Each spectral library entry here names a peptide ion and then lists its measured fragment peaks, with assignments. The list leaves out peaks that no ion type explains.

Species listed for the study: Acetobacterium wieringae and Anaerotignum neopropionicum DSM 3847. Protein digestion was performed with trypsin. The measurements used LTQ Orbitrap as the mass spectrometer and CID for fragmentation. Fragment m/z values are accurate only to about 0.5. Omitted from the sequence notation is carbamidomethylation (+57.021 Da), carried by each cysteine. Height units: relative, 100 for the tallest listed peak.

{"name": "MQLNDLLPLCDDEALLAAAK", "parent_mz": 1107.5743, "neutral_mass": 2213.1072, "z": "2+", "peaks": {"602.33": [2, "b5"],"697.18": [3, "b6-18"],"698.26": [4, "b6-17"],"715.28": [2, "b6"],"810.26": [3, "b7-18"],"811.28": [11, "b7-17"],"828.25": [17, "b7"],"829.41": [4, "b7 isotope"],"1016.40": [2, "y10"],"1176.37": [4, "y11"],"1177.44": [2, "y11 isotope"],"1386.69": [100, "y13"],"1387.56": [45, "y13 isotope"],"1499.70": [20, "y14"],"1500.62": [7, "y14 isotope"],"1612.87": [3, "y15"],"1613.92": [2, "y15 isotope"]}}
Estimated confidence: 0.90

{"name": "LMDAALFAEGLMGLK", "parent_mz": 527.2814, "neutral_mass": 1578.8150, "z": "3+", "peaks": {"260.25": [10, "y2"],"317.03": [16, "y3"],"365.29": [5, "y7-18^2"],"374.34": [6, "y7^2"],"381.55": [9, "b7^2"],"409.75": [38, "y8^2"],"417.23": [30, "b8^2"],"448.39": [22, "y4"],"483.31": [35, "y9^2"],"561.34": [13, "y5"],"566.57": [17, "b11^2 or y11-18^2"],"615.22": [67, "b6"],"618.52": [100, "y6"],"632.32": [9, "b12^2"],"660.85": [11, "b13^2"],"717.23": [59, "b14^2"],"747.43": [34, "y7"],"762.29": [56, "b7"],"818.33": [10, "y8"],"962.32": [5, "b9"],"1019.45": [9, "b10"],"1320.43": [6, "b13"]}}
Estimated confidence: 0.99

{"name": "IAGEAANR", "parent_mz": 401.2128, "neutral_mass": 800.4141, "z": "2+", "peaks": {"184.97": [12, "b2"],"242.16": [3, "b3"],"289.35": [3, "y2"],"392.14": [32, "precursor-18^2"],"431.52": [13, "y4"],"442.30": [8, "b5"],"617.46": [100, "y6"],"618.48": [12, "y6 isotope"],"688.37": [20, "y7"]}}
Estimated confidence: 0.99

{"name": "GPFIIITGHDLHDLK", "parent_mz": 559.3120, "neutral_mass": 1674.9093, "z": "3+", "peaks": {"242.27": [10, "y2-18"],"260.20": [38, "y2"],"439.26": [19, "y7^2"],"468.05": [27, "y8^2"],"518.34": [57, "y9^2"],"574.89": [31, "y10^2"],"631.28": [95, "y11^2"],"687.91": [48, "y12^2"],"700.14": [42, "b13-18^2"],"708.88": [93, "b13^2"],"761.55": [100, "y13^2"]}}
Estimated confidence: 0.99

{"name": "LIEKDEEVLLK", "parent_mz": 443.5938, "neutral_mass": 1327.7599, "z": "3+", "peaks": {"199.03": [8, "a2"],"227.02": [7, "b2"],"373.39": [2, "y3"],"472.41": [2, "y4"],"542.93": [52, "y9-18^2"],"551.87": [100, "y9^2"],"599.38": [8, "b5"],"601.36": [1, "y5"],"608.37": [20, "y10^2"],"845.43": [2, "y7"],"857.37": [2, "b7"],"956.39": [1, "b8"]}}
Estimated confidence: 0.99